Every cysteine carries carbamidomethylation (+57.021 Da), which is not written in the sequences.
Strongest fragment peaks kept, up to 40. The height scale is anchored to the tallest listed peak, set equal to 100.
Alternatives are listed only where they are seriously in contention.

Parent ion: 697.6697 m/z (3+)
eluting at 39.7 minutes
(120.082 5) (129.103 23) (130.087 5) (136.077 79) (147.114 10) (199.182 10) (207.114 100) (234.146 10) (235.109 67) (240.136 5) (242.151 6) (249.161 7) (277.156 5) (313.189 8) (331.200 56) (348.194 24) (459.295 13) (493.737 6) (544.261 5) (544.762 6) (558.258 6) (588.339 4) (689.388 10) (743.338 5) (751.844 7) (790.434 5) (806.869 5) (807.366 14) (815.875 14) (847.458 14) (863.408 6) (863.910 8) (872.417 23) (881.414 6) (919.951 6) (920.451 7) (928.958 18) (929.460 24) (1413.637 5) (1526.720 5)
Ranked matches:
1. AYLLQNFNEEGTTEKPSK plus a sodium ion in place of a proton (+21.982 Da), site not determined (prob. 90%)
Peak assignments:
- 120.082: imm. F
- 129.103: y1-18
- 130.087: y1-17
- 136.077: imm. Y
- 147.114: y1
- 207.114: a2
- 234.146: y2
- 235.109: b2
- 242.151: internal LQ
- 249.161: internal YL-28
- 277.156: internal YL
- 313.189: y3-18
- 331.200: y3
- 348.194: b3
- 459.295: y4
- 588.339: y5
- 689.388: y6
- 743.338: y13-17^2
- 751.844: y13^2
- 790.434: y7
- 806.869: y14-18^2
- 807.366: y14-17^2
- 815.875: y14^2
- 847.458: y8
- 863.408: y15-18^2
- 863.910: y15-17^2
- 872.417: y15^2
- 919.951: y16-18^2
- 920.451: y16-17^2
- 928.958: y16^2
- 929.460: y16^2 isotope

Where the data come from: The proteins were cleaved with trypsin. The instrument was Orbitrap Exploris 480, and the fragmentation method was HCD.